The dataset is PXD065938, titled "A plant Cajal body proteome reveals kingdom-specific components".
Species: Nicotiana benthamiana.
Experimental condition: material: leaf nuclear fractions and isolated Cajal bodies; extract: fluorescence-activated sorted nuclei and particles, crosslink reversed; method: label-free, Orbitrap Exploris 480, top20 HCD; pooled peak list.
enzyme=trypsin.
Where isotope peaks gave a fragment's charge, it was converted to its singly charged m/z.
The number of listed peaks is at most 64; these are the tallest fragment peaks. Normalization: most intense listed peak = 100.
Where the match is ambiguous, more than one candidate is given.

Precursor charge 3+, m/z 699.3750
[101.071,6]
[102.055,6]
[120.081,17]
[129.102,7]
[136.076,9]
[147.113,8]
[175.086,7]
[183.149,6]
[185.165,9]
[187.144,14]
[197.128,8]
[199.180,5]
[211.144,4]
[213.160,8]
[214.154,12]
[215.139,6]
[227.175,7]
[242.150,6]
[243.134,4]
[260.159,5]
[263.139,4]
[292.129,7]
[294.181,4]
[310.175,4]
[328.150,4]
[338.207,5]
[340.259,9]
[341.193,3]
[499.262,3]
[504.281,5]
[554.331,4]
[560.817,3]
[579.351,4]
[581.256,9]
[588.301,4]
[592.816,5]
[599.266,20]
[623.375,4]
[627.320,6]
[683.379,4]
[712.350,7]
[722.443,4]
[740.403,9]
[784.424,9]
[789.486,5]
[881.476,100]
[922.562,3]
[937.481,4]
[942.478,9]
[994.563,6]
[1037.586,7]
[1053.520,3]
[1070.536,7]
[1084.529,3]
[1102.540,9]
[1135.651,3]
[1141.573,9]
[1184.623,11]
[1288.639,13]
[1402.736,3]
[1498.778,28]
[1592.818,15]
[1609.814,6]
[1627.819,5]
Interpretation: VLYQPPSTSEIPTEIFFK
Posterior probability: 90%
Modified residues: none
Calculated mass: 2095.0878 Da
Precursor error: +7.3 ppm
Bonds covered: 9 of 17
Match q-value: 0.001
Neutral mass: 2095.103 Da
Order not shown by the fragments: V1-L2, Y3-Q4, P5-E10, I15-F16
Marked peaks:
mz,ion
101.071,imm Q
102.055,imm E
120.081,imm F
129.102,y1-18
136.076,imm Y
147.113,y1
183.149,internal-IP-28
185.165,a2
211.144,internal-IP
213.160,b2
215.139,internal-EI-28
243.134,internal-EI
292.129,internal-YQ
294.181,y2
328.150,internal-PTE
504.281,b4
554.331,y4
588.301,internal-PTEIF
599.266,internal-PPSTSE
683.379,y5
784.424,y6
881.476,y7
942.478,y16^2
994.563,y8
1084.529,b10-18
1102.540,b10
1592.818,y14